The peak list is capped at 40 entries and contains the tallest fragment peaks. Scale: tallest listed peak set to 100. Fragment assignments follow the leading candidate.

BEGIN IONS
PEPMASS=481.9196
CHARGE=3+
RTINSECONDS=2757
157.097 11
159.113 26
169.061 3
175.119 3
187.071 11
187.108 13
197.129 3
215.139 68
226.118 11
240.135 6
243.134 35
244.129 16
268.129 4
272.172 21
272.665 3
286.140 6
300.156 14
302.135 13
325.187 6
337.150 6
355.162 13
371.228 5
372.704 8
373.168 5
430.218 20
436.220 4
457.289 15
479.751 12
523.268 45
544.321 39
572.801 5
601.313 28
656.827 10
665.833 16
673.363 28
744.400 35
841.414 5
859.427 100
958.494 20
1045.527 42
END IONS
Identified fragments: 175.119 = y1 +R, 272.172 = y2 +P, 457.289 = y4 +GK, 544.321 = y5 +S, 272.665 = y5 2+, 673.363 = y6 +E, 744.400 = y7 +A, 372.704 = y7 2+, 859.427 = y8 +D, 430.218 = y8 2+, 958.494 = y9 +V, 479.751 = y9 2+, 1045.527 = y10 +S, 523.268 = y10 2+, 572.801 = y11 2+ +V, 601.313 = y12 2+ +G, 665.833 = y13 2+ +E, 243.134 = b2 +IE, 300.156 = b3 +G, 841.414 = y8-H2O, 656.827 = y13-H2O 2+, 215.139 = a2, 157.097 = int. GV, 159.113 = int. VS-CO, 169.061 = int. EG-H2O, 187.071 = int. EG, 187.108 = int. VS, 226.118 = int. GVS-H2O, 244.129 = int. GVS, 268.129 = int. EGV-H2O, 286.140 = int. EGV, 302.135 = int. SVD
Top candidate: IEGVSVDAESGKPR
Confidence: firm, 99%
Molecular formula: C60H102N18O23
Precursor mass error: +0.3 ppm
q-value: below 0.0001
From protein: Pyruvate carboxylase c-terminal domain (pycA, O67484)
Organism: Aquifex aeolicus
Neutral mass: 1442.737 Da
Order not shown by the fragments: G11-K12

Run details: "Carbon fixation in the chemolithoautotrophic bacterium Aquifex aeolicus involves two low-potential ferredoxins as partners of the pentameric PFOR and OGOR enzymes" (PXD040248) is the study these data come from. The sample was prepared from Aquifex aeolicus. Peptides were produced with trypsin as the protease. Run on Q Exactive, fragmented with HCD.